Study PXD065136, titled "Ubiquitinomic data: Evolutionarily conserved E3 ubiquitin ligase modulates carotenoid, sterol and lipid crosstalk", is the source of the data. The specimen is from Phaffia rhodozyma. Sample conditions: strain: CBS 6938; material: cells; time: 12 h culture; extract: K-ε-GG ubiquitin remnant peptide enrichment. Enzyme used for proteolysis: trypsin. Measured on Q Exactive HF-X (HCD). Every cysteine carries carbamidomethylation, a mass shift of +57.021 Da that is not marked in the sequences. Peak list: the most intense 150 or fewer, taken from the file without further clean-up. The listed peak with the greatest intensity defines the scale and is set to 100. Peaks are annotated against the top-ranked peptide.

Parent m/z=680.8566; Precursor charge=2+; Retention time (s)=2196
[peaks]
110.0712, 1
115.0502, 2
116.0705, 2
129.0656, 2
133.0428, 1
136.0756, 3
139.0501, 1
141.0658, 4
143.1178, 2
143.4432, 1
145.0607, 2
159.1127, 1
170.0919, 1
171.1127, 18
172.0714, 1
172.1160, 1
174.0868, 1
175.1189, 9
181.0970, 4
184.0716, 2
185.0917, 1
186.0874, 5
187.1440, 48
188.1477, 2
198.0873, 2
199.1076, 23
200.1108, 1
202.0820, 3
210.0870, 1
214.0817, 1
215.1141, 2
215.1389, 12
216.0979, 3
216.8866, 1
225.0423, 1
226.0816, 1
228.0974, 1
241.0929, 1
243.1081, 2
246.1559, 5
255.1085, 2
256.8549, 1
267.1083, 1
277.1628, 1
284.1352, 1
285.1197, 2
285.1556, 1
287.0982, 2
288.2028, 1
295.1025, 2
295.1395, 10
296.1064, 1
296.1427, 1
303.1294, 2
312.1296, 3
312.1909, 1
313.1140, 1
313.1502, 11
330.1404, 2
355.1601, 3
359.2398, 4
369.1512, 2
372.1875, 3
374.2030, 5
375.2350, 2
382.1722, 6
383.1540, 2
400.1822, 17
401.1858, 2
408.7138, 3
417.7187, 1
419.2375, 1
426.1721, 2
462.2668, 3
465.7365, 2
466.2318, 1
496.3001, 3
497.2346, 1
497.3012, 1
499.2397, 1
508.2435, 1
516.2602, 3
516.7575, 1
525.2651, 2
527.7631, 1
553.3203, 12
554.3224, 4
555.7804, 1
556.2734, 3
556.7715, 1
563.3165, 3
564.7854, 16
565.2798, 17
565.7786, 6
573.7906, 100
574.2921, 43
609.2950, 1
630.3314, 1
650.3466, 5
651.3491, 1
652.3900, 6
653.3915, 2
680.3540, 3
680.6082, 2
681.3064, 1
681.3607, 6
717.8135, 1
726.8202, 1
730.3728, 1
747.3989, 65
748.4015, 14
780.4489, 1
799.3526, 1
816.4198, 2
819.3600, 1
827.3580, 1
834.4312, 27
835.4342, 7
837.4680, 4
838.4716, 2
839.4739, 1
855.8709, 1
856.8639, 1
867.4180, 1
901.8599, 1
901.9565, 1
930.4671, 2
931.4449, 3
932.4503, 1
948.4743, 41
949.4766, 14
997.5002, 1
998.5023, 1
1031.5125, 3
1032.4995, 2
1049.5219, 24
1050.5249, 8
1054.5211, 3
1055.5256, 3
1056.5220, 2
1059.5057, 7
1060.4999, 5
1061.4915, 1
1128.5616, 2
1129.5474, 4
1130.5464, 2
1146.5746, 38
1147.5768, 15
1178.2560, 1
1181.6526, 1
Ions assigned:
ion	m/z
y1 +R	175.1189
y2 +I	288.2028
y3 +S	375.2350
y4 +S	462.2668
y5 +T	563.3165
y6 +S	650.3466
y7 +P	747.3989
y7²⁺	374.2030
y8 +S	834.4312
y8²⁺	417.7187
y9 +N	948.4743
y10 +T	1049.5219
y10²⁺	525.2651
y11 +P	1146.5746
y11²⁺	573.7906
y12²⁺ +L	630.3314
b2 +TL	215.1389
b3 +P	312.1909
y7-NH3	730.3728
y8-H2O	816.4198
y8-H2O²⁺	408.7138
y9-H2O	930.4671
y9-NH3	931.4449
y9-H2O²⁺	465.7365
y9-NH3²⁺	466.2318
y10-H2O	1031.5125
y10-NH3	1032.4995
y10-H2O²⁺	516.2602
y11-H2O	1128.5616
y11-NH3	1129.5474
y11-H2O²⁺	564.7854
y11-NH3²⁺	565.2798
a2	187.1440
int. PT-CO	171.1127
int. NS-CO	174.0868
int. PT-H2O	181.0970
int. NS-H2O	184.0716
int. SP	185.0917
int. TN-H2O	198.0873
int. PT	199.1076
int. NS	202.0820
int. TN	216.0979
int. TNS-H2O	285.1197
int. PTN-H2O	295.1395
int. TNS	303.1294
int. PTN	313.1502
int. PTNS	400.1822
int. PTNSP	497.2346
int. PT-CO+i	172.1160
a2+i	188.1477
int. PT+i	200.1108
int. PTN-H2O+i	296.1427
int. PTNS+i	401.1858
y10-H2O²⁺+i	516.7575
y11-NH3²⁺+i	565.7786
y11²⁺+i	574.2921
y6+i	651.3491
y7+i	748.4015
y8+i	835.4342
y9-NH3+i	932.4503
y9+i	949.4766
y10+i	1050.5249
y11-NH3+i	1130.5464
y11+i	1147.5768
Assignment: TLPTNSPSTSSIR
P(correct): 99%
Other contenders: none close
Mods: none | Molecular formula: C56H97N17O22 | Theoretical neutral mass: 1359.6994 Da | Error: -0.6 ppm | Backbone bonds with an ion: 12 of 12 | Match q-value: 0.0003 | Protein: Alpha N-terminal protein methyltransferase 1 (A0A0F7SVV7) | Measured neutral mass: 1359.699 Da | Order not fixed by the main ion series: none